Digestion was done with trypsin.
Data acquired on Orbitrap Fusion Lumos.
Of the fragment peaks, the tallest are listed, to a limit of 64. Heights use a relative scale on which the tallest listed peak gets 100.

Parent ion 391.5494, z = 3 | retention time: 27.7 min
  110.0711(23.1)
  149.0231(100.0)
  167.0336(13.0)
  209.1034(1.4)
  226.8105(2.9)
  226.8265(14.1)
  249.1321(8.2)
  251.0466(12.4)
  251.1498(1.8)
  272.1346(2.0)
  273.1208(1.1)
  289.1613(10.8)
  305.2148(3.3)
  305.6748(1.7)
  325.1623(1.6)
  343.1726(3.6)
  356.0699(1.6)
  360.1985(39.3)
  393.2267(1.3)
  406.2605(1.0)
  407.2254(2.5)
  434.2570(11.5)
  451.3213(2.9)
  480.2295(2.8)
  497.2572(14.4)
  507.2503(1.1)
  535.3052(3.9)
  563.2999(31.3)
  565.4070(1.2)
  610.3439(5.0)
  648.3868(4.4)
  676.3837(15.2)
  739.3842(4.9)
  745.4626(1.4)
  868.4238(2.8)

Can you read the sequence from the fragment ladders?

The precursor's neutral mass is 1171.626 Da, given m/z 391.5494 and charge 3+.

y series, C-terminal end first, starting from the mass of water plus a proton (19.018):
y(n) 289.1613: +270.1435 = a gap, perhaps N + R
y(n) 360.1985: +71.0372 = A
y(n) 497.2572: +137.0587 = H
y(n) 610.3439: +113.0867 = L/I
y(n) 739.3842: +129.0403 = E
MH+ exceeds the last y ion by 433.25, corresponding to a mass that would fit E, after taking off the terminal +304.21

Start at 1.007 (a proton) and follow the b series from the N-terminus:
b1 434.2570: +433.2497 = a mass that would fit E, after taking off the terminal +304.21
b2 563.2999: +129.0429 = E
b3 676.3837: +113.0838 = L/I

So far the sequence reads (433.2497 Da)ELHA(270.1435 Da), with masses in place of the unread parts. Leu and Ile weigh the same, so both are written L.

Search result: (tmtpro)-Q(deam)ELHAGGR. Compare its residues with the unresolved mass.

433.2497 = (tmtpro)-Q(deam) (calculated 433.250)
270.1435 = GGR (calculated 270.144)
Total: 1171.627 Da calculated, 1171.626 Da from the precursor.

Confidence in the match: 99%
Peak annotations: y4 at 360.1985, b2 at 563.2999, Imm-H at 110.0711, b3 at 676.3837, y5 at 497.2572, b1 at 434.2570, y3 at 289.1613, y5++ at 249.1321, y6 at 610.3439, y7 at 739.3842, a3 at 648.3868, a2 at 535.3052, y4-NH3 at 343.1726, cleaved tag at 305.2148, y5-NH3 at 480.2295, b4++ at 407.2254, y3-NH3 at 272.1346, internal LH at 251.1498, y6++ at 305.6748, internal HA at 209.1034, a1 at 406.2605